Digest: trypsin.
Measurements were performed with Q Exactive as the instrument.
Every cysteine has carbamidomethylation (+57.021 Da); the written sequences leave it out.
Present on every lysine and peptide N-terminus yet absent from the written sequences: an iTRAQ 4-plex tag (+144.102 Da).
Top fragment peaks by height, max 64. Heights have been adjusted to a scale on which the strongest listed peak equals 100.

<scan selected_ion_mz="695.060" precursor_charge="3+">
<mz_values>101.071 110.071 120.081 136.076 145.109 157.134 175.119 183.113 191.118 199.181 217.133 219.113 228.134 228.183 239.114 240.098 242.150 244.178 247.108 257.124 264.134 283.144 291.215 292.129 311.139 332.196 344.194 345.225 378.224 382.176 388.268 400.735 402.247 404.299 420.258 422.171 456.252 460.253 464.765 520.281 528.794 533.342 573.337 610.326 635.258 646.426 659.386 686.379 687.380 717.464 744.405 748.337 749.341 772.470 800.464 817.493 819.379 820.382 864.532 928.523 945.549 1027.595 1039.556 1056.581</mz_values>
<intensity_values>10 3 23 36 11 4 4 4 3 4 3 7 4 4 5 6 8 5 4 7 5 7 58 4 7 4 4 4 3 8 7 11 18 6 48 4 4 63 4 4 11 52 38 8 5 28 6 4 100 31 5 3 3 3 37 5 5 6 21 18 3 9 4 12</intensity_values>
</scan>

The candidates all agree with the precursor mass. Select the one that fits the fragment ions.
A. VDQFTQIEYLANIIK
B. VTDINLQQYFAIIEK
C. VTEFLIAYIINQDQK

Option B.

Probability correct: 0.99
Peaks accounted for: 101.071 -> imm Q | 120.081 -> imm F | 136.076 -> imm Y | 145.109 -> whole tag | 191.118 -> int. FA-CO | 219.113 -> int. FA | 228.134 -> int. IN | 242.150 -> int. LQ | 244.178 -> b1 | 257.124 -> int. QQ | 264.134 -> int. QY-CO | 283.144 -> int. YF-CO | 291.215 -> y1 | 292.129 -> int. QY | 311.139 -> int. YF | 332.196 -> int. FAI | 345.225 -> b2 | 382.176 -> int. YFA | 402.247 -> y2-H2O | 420.258 -> y2 | 460.253 -> b3 | 533.342 -> y3 | 573.337 -> b4 | 646.426 -> y4 | 659.386 -> a5 | 687.380 -> b5 | 717.464 -> y5 | 772.470 -> a6 | 800.464 -> b6 | 864.532 -> y6 | 928.523 -> b7 | 1027.595 -> y7 | 1039.556 -> b8-NH3 | 1056.581 -> b8